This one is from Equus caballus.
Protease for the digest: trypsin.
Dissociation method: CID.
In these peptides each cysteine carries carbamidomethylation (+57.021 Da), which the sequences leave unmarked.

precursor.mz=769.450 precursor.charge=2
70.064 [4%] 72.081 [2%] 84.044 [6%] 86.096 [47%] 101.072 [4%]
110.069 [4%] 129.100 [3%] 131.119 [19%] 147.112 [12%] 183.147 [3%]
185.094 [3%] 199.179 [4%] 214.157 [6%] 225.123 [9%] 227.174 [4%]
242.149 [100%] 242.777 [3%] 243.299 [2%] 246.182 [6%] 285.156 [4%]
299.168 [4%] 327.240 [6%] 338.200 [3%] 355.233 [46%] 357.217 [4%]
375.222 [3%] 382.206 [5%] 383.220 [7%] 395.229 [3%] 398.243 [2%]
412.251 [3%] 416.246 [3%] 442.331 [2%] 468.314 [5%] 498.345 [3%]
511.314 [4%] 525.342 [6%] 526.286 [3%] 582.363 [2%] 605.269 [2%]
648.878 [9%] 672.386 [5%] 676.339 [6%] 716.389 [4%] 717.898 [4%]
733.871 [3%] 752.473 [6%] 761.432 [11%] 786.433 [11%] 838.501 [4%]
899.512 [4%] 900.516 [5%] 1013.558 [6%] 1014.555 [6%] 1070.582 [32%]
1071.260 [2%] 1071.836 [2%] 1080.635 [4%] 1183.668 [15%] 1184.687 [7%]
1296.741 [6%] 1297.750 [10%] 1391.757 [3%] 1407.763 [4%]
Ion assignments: 242.149 b2; 86.096 Imm-L/I; 355.233 b3; 1070.582 y11; 1183.668 y12; 147.112 y1; 786.433 y7; 1297.750 y13 M+1; 225.123 b2-17; 648.878 y13^2+; 84.044 Imm-E-18; 1014.555 y10 M+1; 752.473 b8; 1013.558 y10; 246.182 y2; 1296.741 y13; 327.240 a3; 525.342 b5; 214.157 a2; 468.314 b4; 900.516 y8 M+1; 672.386 y6; 70.064 Imm-P; 357.217 y3-18; 227.174 int(II); 199.179 int(II-28); 899.512 y8; 1407.763 y14-17; 285.156 int(GIN); 185.094 int(SP); 129.100 y1-18; 412.251 int(QIIG); 375.222 y3; 582.363 b6; 72.081 Imm-V
Sequence: LQIIGGGINSPLEVK (high, 99%)
Modifications: none | Formula: C69H120N18O21 | Theoretical neutral mass: 1536.8875 Da | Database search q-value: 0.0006 | Taxon: Equus caballus